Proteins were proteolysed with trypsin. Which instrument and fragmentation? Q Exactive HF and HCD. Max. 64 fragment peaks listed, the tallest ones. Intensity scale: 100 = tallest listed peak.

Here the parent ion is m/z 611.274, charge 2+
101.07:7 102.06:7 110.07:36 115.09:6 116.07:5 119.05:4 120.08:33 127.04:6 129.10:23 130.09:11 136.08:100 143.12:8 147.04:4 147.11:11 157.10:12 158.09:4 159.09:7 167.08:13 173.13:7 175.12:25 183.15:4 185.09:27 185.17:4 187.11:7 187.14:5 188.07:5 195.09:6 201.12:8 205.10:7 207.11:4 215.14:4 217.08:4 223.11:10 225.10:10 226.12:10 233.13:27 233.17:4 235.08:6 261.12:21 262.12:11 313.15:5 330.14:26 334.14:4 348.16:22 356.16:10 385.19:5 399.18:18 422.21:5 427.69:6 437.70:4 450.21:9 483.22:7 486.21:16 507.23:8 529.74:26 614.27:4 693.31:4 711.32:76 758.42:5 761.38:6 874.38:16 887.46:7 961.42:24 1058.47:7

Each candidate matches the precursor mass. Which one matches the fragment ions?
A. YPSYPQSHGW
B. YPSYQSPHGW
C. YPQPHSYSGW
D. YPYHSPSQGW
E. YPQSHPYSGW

The peptide is YPSYPQSHGW (A).

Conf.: almost certain
Labelled peaks: y1 205.10, y2 262.12, y3 399.18, y4 486.21, y5 614.27, y6 711.32, y6^2+ 356.16, y7 874.38, y7^2+ 437.70, y8 961.42, y9 1058.47, y9^2+ 529.74, b2 261.12, b3 348.16, y6-18 693.31, b3-18 330.14, a2 233.13, internal-PS-28 157.10, internal-PS-18 167.08, internal-PS 185.09, internal-HG 195.09, internal-SH 225.10, internal-PQ 226.12, internal-PQS 313.15, internal-PQSH 450.21, internal-PQSHG 507.23, Imm-Q 101.07, Imm-H 110.07, Imm-Y 136.08, Imm-W 159.09